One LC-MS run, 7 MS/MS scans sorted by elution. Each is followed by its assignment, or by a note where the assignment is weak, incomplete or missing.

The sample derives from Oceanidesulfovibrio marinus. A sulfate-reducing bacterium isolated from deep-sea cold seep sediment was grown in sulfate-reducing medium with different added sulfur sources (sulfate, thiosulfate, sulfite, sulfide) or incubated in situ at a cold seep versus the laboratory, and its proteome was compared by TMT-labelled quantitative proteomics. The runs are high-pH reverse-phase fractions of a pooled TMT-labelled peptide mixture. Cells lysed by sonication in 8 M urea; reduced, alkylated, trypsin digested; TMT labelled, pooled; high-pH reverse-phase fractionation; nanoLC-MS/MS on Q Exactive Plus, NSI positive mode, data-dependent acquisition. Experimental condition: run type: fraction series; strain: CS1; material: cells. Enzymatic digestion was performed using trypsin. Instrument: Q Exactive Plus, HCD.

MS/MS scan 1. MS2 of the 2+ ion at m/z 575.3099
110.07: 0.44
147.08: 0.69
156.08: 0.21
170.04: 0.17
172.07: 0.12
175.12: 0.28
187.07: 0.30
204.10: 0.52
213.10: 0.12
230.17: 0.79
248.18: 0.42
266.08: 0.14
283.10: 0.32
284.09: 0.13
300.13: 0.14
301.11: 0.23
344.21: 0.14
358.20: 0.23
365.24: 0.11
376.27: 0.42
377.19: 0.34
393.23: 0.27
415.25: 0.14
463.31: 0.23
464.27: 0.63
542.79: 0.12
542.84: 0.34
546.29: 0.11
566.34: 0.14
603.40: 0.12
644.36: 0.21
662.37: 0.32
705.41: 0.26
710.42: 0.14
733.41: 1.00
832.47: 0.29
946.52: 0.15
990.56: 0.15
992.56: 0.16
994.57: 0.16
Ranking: {"[TMT6plex]-YAPTAVNGQ": 0.99}
PTMs: a TMT 6/10/11-plex tag on the N-terminus; Formula: C48[13C]4H81N12[15N]O16; Precursor mass error: +2.1 ppm; Backbone bonds with an ion: 7 of 8
Peak assignments:
m/z 147.08: y1
m/z 172.07: internal NG
m/z 187.07: y2-NH3
m/z 204.10: y2
m/z 230.17: cleaved tag
m/z 300.13: y3-H2O
m/z 301.11: y3-NH3
m/z 365.24: a1
m/z 393.23: b1
m/z 464.27: b2
m/z 644.36: b4-H2O
m/z 662.37: b4
m/z 705.41: a5
m/z 733.41: b5
m/z 832.47: b6
m/z 946.52: b7

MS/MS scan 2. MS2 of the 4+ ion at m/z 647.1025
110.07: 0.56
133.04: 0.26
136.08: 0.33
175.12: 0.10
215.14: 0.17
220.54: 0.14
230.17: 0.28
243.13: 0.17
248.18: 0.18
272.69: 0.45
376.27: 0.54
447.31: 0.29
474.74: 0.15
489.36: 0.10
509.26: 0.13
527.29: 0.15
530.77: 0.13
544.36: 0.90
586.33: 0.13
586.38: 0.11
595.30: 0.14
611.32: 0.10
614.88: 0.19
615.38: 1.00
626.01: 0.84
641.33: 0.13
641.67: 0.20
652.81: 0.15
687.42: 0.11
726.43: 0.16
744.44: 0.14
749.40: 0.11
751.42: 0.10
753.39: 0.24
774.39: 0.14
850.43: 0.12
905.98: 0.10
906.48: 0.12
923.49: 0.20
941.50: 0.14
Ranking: {"K[TMT6plex]LDASIYLQDHPAEAC[Carbamidomethyl]PAK[TMT6plex]": 0.65, "[TMT6plex]-KLDASIYLQDHPAEAC[Carbamidomethyl]PAK[TMT6plex]": 0.25}
These differ only in where the modification sits.
Source protein: Alkyl hydroperoxide reductase C (DQK91_12665, A0A6P1ZEE0)
Peak assignments, assuming the first:
m/z 110.07: imm(H)
m/z 133.04: imm(C(cam))
m/z 136.08: imm(Y)
m/z 230.17: cleaved tag
m/z 272.69: y3++
m/z 376.27: y1
m/z 447.31: y2
m/z 544.36: y3
m/z 586.38: b3
m/z 726.43: b5-H2O
m/z 744.44: b5
m/z 774.39: y12-H2O++
m/z 905.98: b14++
m/z 906.48: b14++ isotope
m/z 941.50: b15++

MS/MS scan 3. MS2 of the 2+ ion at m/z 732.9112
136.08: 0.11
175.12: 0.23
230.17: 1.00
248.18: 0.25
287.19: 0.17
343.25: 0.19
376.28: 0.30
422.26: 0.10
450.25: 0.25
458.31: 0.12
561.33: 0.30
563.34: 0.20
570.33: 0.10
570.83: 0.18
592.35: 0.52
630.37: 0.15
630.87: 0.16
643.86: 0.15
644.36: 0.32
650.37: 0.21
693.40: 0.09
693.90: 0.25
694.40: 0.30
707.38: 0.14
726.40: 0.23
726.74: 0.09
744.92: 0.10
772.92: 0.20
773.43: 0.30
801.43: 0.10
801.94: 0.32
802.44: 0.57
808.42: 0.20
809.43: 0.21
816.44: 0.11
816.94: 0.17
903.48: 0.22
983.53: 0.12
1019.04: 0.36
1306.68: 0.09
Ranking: {"[TMT6plex]-LLSNMDISVSR selected as M+1": 0.60, "something else": 0.40}
Peak assignments:
m/z 175.12: y1
m/z 230.17: cleaved tag
m/z 343.25: b1
m/z 561.33: y5
m/z 903.48: b6

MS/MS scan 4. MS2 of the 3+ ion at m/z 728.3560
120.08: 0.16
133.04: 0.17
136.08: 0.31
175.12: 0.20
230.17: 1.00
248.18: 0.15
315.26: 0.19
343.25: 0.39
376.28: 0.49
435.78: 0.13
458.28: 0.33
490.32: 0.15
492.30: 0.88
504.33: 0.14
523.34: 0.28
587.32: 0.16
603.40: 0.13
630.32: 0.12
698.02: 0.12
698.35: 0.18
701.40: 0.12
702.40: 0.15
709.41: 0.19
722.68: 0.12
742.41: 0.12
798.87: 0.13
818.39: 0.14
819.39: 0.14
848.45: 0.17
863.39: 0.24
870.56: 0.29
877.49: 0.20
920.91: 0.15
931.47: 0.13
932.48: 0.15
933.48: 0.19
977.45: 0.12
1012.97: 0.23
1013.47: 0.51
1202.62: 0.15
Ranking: {"[TMT6plex]-IDEAC[Carbamidomethyl]LPTC[Carbamidomethyl]YGEFK[TMT6plex] and a sodium ion in place of a proton (+21.982 Da), position not fixed by the fragments": 0.90}
Source protein: Riboflavin biosynthesis protein RibBA (ribBA, A0A6M4X8P4)
Peak assignments:
m/z 120.08: imm(F)
m/z 133.04: imm(C(cam))
m/z 136.08: imm(Y)
m/z 230.17: cleaved tag
m/z 315.26: a1
m/z 343.25: b1
m/z 376.28: y1
m/z 458.28: b2
m/z 523.34: y2
m/z 587.32: b3
m/z 722.68: parent-NH3+++
m/z 798.87: y11++
m/z 818.39: b5
m/z 819.39: b5 isotope
m/z 863.39: y12++
m/z 920.91: y13++
m/z 931.47: b6
m/z 932.48: b6 isotope

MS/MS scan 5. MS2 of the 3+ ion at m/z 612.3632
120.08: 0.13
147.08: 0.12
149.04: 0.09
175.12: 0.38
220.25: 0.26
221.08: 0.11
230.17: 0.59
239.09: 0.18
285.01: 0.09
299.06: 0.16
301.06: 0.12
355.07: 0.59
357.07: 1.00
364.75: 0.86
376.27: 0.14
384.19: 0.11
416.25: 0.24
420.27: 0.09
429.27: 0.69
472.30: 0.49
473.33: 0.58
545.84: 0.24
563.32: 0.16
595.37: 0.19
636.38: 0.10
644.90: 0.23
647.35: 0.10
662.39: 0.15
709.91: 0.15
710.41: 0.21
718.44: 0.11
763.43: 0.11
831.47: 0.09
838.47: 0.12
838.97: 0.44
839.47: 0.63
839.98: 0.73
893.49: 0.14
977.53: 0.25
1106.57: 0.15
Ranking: {"[TMT6plex]-WFVTVDEVRPK[TMT6plex] selected as M+1": 0.99}
PTMs: a TMT 6/10/11-plex tag on the N-terminus and a TMT 6/10/11-plex tag on K11; Formula: C81[13C]8H138N18[15N]2O21; Backbone bonds with an ion: 8 of 10
Peak assignments:
m/z 120.08: imm(F)
m/z 230.17: cleaved tag
m/z 364.75: y4++
m/z 376.27: y1
m/z 416.25: b1
m/z 420.27: y5-H2O++
m/z 429.27: y5++
m/z 473.33: y2
m/z 563.32: b2
m/z 636.38: y9++
m/z 662.39: b3
m/z 709.91: y10++
m/z 710.41: y10++ isotope
m/z 763.43: b4
m/z 977.53: b6
m/z 1106.57: b7

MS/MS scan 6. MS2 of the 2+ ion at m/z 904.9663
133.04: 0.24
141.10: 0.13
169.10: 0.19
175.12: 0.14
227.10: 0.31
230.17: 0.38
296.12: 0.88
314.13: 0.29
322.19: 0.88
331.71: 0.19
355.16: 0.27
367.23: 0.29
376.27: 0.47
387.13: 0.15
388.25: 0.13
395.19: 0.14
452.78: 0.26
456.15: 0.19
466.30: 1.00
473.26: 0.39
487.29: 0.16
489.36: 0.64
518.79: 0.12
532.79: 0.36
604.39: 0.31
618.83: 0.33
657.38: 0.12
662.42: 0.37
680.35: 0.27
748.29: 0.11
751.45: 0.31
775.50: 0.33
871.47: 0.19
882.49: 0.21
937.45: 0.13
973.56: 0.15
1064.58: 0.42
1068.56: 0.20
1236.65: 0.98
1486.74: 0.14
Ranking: {"[TMT6plex]-GADLAVDC[Carbamidomethyl]LGGLDFR selected as M+1": 0.85, "something else": 0.15}
PTMs: a TMT 6/10/11-plex tag on the N-terminus and carbamidomethylation on C8; Formula: C75[13C]4H127N20[15N]O25S; Backbone bonds with an ion: 5 of 14
Peak assignments:
m/z 133.04: imm(C(cam))
m/z 175.12: y1
m/z 230.17: cleaved tag
m/z 322.19: y2
m/z 473.26: b3
m/z 657.38: b5
m/z 871.47: b7
m/z 937.45: y8
m/z 1486.74: b13

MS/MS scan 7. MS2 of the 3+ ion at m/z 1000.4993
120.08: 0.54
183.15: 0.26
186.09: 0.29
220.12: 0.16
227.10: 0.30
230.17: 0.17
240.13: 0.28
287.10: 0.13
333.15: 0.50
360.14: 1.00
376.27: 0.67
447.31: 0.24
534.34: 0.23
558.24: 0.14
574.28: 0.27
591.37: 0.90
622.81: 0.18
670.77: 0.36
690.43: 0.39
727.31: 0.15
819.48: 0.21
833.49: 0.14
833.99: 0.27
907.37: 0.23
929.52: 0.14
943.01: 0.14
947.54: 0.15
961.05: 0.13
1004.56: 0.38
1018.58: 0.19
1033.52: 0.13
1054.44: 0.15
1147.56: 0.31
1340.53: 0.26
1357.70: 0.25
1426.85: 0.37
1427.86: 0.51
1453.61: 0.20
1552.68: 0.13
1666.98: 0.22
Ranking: {"[TMT6plex]-C[Trioxidation]TYFDFGGDGLVLTTQGQEVGSAK[TMT6plex]": 0.85, "something else": 0.15}
PTMs: a TMT 6/10/11-plex tag on the N-terminus, trioxidation on C1 and a TMT 6/10/11-plex tag on K24; Formula: C125[13C]8H205N29[15N]2O45S; Precursor mass error: +4.2 ppm; Backbone bonds with an ion: 13 of 23; Source protein: Beta sliding clamp (DQK91_03980, A0A6P1ZNG6)
Peak assignments:
m/z 120.08: imm(F)
m/z 186.09: internal QG
m/z 230.17: cleaved tag
m/z 287.10: internal GGDG
m/z 376.27: y1
m/z 447.31: y2
m/z 534.34: y3
m/z 591.37: y4
m/z 690.43: y5
m/z 819.48: y6
m/z 907.37: b5
m/z 929.52: y7-H2O
m/z 947.54: y7
m/z 1004.56: y8
m/z 1054.44: b6
m/z 1340.53: b10
m/z 1453.61: b11
m/z 1552.68: b12